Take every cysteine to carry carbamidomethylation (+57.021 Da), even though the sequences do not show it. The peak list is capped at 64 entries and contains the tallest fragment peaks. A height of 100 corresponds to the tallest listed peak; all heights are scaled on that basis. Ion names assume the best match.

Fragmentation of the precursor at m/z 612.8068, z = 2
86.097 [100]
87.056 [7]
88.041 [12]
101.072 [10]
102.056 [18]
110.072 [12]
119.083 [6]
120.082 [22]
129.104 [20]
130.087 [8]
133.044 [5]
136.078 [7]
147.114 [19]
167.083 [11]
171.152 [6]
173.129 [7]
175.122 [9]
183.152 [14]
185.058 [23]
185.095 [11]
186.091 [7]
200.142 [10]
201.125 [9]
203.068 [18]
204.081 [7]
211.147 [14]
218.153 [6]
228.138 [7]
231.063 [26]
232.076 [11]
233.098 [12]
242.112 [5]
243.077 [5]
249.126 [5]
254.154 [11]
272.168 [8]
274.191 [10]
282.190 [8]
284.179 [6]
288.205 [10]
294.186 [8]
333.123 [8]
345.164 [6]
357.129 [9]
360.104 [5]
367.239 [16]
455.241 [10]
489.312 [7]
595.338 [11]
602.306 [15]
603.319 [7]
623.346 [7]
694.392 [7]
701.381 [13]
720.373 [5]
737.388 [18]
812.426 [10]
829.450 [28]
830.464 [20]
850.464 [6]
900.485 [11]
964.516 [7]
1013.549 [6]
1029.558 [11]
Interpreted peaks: 86.097 is L/I immonium; 87.056 is N immonium; 88.041 is D immonium; 102.056 is a1; 120.082 is F immonium; 129.104 is y1-H2O; 130.087 is y1-NH3; 147.114 is y1; 233.098 is a2; 294.186 is y2; 357.129 is b3-H2O; 623.346 is y5; 737.388 is y6; 850.464 is y7; 964.516 is y8
Peptide matches:
1. EMNINTDIFK - 0.95
Mods: none
Elemental formula: C53H85N13O18S
Precursor error: +11.0 ppm
Backbone bonds with an ion: 6 of 9
Species: Homo sapiens
Precursor neutral mass: 1223.599 Da
Specificity: one end was not made by the enzyme
Residues the ladder does not order: E1-M2, T6-I8

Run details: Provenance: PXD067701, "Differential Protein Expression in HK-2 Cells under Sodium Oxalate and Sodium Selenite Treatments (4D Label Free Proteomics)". This one is from Homo sapiens. The protease used was trypsin. Instrument: Q Exactive (fragmentation by HCD).